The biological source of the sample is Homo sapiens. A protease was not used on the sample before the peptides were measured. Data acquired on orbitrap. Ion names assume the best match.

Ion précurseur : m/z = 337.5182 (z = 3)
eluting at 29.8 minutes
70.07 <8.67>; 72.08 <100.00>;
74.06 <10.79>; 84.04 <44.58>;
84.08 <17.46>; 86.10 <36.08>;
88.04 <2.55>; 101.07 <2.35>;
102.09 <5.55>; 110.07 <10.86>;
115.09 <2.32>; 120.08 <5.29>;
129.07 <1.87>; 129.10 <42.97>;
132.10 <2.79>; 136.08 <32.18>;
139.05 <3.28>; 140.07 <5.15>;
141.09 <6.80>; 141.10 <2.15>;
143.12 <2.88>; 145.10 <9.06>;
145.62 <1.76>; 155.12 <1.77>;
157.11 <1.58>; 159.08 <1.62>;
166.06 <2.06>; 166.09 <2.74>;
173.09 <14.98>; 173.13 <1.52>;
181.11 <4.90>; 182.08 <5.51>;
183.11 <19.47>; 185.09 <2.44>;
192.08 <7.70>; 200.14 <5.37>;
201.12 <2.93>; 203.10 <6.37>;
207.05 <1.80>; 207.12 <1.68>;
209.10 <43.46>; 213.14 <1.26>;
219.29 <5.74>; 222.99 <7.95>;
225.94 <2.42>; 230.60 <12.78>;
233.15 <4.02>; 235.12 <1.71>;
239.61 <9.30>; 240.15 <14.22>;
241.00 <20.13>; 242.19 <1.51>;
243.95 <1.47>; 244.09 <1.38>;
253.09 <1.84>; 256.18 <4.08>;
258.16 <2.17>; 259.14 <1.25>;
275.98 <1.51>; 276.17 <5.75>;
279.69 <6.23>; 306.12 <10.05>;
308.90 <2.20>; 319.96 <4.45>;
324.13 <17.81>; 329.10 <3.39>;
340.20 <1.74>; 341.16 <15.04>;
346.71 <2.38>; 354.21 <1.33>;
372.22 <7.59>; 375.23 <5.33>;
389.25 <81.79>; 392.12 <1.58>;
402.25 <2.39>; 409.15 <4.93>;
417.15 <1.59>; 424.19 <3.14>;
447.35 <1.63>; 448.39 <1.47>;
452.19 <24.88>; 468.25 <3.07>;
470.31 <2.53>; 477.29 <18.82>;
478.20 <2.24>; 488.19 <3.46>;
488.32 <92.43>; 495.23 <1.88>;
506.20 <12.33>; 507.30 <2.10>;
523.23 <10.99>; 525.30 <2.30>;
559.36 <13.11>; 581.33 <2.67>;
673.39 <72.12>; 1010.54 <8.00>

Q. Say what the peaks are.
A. y1 +L 132.10 | y2 +T 233.15 | y3 +R 389.25 | y4 +V 488.32 | y5 +A 559.36 | b2 +AH 209.10 | b3 +D 324.13 | b4 +Q 452.19 | b5 +A 523.23 | y3-17 372.22 | y4-18 470.31 | b3-18 306.12 | b5-17 506.20 | a2 181.11 | a4 424.19 | a5 495.23 | p 1010.54 | int(DQ) 244.09 | int(HD) 253.09 | int(VR) 256.18 | int(RT) 258.16 | imm(V) 72.08 | imm(T) 74.06 | imm(Q-17) 84.04 | imm(L/I) 86.10 | imm(D) 88.04 | imm(Q) 101.07 | imm(H) 110.07

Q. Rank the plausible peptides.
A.
  AHDQAVRTL (confidence 0.99)

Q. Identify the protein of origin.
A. General transcription factor 3C polypeptide 2 (GTF3C2, Q8WUA4), residues 611 to 619.

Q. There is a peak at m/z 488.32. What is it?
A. m/z 488.32: y4, the last 4 residues (VRTL), charge 1+.